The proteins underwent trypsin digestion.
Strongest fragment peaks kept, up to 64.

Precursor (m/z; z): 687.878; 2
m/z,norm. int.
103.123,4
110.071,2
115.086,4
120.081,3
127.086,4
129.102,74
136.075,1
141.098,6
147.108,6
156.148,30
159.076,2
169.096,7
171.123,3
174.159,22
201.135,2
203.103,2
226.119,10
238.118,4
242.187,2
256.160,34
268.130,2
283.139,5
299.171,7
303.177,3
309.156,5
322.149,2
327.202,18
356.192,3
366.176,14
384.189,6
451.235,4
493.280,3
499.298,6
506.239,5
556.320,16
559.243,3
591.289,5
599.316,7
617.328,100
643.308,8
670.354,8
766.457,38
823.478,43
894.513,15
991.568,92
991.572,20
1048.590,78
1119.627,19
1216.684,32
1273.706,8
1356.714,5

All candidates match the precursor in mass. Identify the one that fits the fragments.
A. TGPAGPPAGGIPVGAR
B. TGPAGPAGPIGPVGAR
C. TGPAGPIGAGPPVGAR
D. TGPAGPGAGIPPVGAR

TGPAGPAGPIGPVGAR, labeled B. Matching the b and y ions to the spectrum gives 10 for A, 13 for B, 10 for C and 11 for D.

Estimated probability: 99%
Interpreted peaks: 303.18 y3; 499.30 y5; 556.32 y6; 766.46 y8; 823.48 y9; 894.51 y10; 991.57 y11; 1048.59 y12; 1119.63 y13; 1216.68 y14; 1273.71 y15; 159.08 b2; 384.19 b5; 238.12 b3-H2O; 309.16 b4-H2O; 366.18 b5-H2O; 591.29 b8-H2O; 356.19 a5; 169.10 internal PA; 226.12 internal GPA; 283.14 internal GPAG; 493.28 internal PAGPIG